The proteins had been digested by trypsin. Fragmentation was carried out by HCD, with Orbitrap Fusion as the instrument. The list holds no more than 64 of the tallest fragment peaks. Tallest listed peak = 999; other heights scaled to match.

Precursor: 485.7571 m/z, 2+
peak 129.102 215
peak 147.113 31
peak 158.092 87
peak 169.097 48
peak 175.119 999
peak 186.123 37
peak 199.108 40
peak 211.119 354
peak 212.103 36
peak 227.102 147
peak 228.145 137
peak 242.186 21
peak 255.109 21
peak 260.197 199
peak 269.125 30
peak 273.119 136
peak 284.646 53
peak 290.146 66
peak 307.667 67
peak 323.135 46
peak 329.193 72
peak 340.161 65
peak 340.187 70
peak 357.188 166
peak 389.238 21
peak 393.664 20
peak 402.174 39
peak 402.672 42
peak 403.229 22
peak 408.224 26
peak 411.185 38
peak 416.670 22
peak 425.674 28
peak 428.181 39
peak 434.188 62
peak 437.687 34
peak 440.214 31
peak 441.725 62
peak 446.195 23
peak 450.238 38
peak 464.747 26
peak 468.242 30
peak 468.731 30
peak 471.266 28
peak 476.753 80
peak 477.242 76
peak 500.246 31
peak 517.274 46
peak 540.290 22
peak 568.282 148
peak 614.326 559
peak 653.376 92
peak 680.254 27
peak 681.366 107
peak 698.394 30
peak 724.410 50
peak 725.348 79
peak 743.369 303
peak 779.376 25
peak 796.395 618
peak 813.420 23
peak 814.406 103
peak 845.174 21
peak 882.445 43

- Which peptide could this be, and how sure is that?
  AREPNIDR
Match probability: 99%
Competing matches: none close

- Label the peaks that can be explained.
  y1 +R 175.119
y2 +D 290.146
y3 +I 403.229
y4 +N 517.274
y5 +P 614.326
y5^2 307.667
y6 +E 743.369
y7^2 +R 450.238
b2 +AR 228.145
b3 +E 357.188
b5 +PN 568.282
b5^2 284.646
b6 +I 681.366
b7 +D 796.395
y1-NH3 158.092
y2-NH3 273.119
y4-NH3 500.246
y7-NH3 882.445
y7-NH3^2 441.725
b2-NH3 211.119
b3-NH3 340.161
a3 329.193
a5 540.290
a6 653.376
prec-H2O^2 476.753
prec-NH3^2 477.242
internal EP-CO 199.108
internal PN 212.103
internal EP 227.102
internal PNID 440.214

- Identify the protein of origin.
  Eukaryotic translation initiation factor 4B (EIF4B, P23588), residues 80 to 87.

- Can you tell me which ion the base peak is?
  The peak at m/z 175.119 is the ion y1, which here means the last residue (R), charge 1+.

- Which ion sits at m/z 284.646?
  At m/z 284.646: b5^2, corresponding to the first 5 residues (AREPN), charge 2+.

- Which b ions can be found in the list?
  b2, b3, b5, b6 and b7.